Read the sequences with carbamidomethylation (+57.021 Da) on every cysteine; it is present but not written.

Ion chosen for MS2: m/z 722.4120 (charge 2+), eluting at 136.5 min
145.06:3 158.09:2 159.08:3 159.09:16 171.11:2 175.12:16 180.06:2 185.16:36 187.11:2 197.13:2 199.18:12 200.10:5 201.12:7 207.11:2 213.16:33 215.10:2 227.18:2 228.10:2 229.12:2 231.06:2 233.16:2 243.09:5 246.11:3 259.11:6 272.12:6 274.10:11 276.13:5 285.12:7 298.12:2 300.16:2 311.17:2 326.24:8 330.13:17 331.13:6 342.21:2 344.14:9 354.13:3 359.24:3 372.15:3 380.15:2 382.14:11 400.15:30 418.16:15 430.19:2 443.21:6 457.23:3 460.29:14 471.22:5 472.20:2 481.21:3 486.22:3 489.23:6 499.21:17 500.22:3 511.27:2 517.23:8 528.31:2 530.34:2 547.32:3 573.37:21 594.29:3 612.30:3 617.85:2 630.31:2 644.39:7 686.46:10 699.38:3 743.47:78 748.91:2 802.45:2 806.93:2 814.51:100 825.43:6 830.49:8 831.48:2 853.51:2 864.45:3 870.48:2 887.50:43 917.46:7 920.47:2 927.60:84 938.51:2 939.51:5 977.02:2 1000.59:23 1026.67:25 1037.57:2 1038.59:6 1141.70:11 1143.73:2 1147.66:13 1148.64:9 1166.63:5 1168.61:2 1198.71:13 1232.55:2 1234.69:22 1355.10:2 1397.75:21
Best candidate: SGTGDVLAGIITALR
Confidence in the match: 50%
Could also be: SGTGDVLAGILTALR (confidence 50%)
Neutral mass: 1442.809 Da
Peak annotations for the leading candidate: b(2) (145.06); y(1)-NH3 (158.09); int GT (159.08); int GI (171.11); y(1) (175.12); int VL-CO (185.16); int DV-CO (187.11); int II-CO (199.18); int VL (213.16); int DV (215.10); int II (227.18); b(3)-H2O (228.10); b(3) (246.11); int GDV (272.12); int TGD (274.10); b(4)-H2O (285.12); int GTGD (331.13); y(3) (359.24); b(5)-H2O (400.15); b(5) (418.16); y(4) (460.29); a(6) (489.23); b(6)-H2O (499.21); b(6) (517.23); y(5) (573.37); b(7)-H2O (612.30); b(7) (630.31); y(6) (686.46); y(7) (743.47); y(8) (814.51); y(9) (927.60); y(10) (1026.67); y(11) (1141.70); y(12) (1198.71)

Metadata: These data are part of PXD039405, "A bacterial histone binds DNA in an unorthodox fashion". Conditions of this sample: organism: Bdellovibrio bacteriovorus; material: cells; extract: whole cell extract; method: Q Exactive, HCD, 120 min gradient. Peptides were generated by digestion with trypsin. The data were collected using HCD fragmentation.